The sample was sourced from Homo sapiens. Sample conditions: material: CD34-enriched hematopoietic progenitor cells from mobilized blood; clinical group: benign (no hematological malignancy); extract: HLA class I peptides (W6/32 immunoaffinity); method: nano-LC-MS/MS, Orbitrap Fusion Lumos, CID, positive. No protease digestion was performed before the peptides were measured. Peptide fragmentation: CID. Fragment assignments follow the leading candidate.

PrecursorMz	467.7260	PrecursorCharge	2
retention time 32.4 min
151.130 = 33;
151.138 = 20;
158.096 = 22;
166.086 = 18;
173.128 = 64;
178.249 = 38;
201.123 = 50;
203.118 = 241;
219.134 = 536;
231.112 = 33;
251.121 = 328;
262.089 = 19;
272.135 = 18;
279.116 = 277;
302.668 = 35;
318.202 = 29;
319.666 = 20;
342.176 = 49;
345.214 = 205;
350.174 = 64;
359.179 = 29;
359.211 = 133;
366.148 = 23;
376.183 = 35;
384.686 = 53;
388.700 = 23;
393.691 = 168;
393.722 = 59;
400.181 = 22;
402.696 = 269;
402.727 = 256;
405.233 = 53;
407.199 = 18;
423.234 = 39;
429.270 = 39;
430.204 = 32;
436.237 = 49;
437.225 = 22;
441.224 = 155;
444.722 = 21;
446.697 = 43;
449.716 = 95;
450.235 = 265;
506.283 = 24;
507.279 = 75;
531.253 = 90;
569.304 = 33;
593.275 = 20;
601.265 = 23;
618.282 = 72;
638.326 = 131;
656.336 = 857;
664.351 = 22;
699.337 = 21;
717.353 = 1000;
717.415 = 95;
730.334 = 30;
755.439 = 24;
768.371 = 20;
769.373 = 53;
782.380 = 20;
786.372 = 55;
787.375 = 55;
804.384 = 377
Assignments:
342.176  y3
569.304  y5
656.336  y6
787.375  y7
279.116  b2
366.148  b3
593.275  b5
730.334  b6
423.234  y4-H2O
638.326  y6-H2O
319.666  y6-H2O++
769.373  y7-H2O
400.181  b7-H2O++
251.121  a2
Candidates:
  FMSQVHSV (0.99)
Mods: none
Monoisotopic mass: 933.4378 Da
Error: -0.4 ppm
Share of listed intensity explained: 27%
Bond coverage: 5 of 7
From protein: Carabin (TBC1D10C, Q8IV04)
Position in protein: 328-335
Residues whose order the peaks leave open: Q4-V5, S7-V8
Looks chimeric with: DRSATSVSL, 2+, precursor 468.24. Ions: y2 219.134, b2 272.135, y3 318.202, y4 405.233, b4 430.204, y5 506.283, b5 531.253, b6 618.282, y7 664.351, b7 717.353, b8 804.384